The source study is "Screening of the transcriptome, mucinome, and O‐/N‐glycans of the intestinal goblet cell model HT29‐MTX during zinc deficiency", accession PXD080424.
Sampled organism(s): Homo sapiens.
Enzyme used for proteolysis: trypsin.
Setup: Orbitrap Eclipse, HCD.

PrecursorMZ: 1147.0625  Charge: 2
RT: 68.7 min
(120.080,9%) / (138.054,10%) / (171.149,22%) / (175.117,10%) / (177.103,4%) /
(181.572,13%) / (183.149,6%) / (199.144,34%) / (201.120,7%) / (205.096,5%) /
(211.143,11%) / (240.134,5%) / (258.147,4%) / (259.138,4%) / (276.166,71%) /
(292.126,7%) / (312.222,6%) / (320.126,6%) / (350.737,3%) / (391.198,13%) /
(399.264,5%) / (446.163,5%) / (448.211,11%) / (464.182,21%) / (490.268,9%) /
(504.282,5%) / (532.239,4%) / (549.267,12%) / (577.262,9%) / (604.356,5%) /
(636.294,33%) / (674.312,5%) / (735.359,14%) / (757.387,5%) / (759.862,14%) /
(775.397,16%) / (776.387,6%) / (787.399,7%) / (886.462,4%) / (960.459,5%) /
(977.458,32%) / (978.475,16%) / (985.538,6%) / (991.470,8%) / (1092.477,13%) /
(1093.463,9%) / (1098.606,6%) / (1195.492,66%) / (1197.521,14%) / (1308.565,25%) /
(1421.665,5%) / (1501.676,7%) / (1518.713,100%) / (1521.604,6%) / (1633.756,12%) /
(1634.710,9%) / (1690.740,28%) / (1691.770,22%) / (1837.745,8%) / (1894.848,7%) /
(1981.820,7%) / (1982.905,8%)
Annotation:
1518.713	y14
276.166	y2
1195.492	y11
199.144	b2
636.294	y6
977.458	y9
1690.740	y16
1308.565	y12
171.149	a2
775.397	b8
735.359	y7
759.862	y14++
391.198	y3
1092.477	y10
549.267	y5
1633.756	y15
211.143	int PL
448.211	y4
175.117	y1
120.080	imm F
201.120	int IS
1501.676	y14-NH3
1894.848	y18
292.126	int SGF
312.222	b3
985.538	b10
1098.606	b11
183.149	int PL-CO
1421.665	y13
757.387	b8-H2O
205.096	int GF
399.264	b4
259.138	y2-NH3
532.239	y5-NH3
177.103	int GF-CO
Peptide: VVISGFGDPLICDNQVSTGDTR
Est. probability: 0.99
Calculated monoisotopic mass: 2292.1056 Da | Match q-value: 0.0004 | From protein: Agrin (AGRN, O00468) | Position in protein: 92-113 | Species: Homo sapiens | Order not shown by the fragments: G5-F6, N14-Q15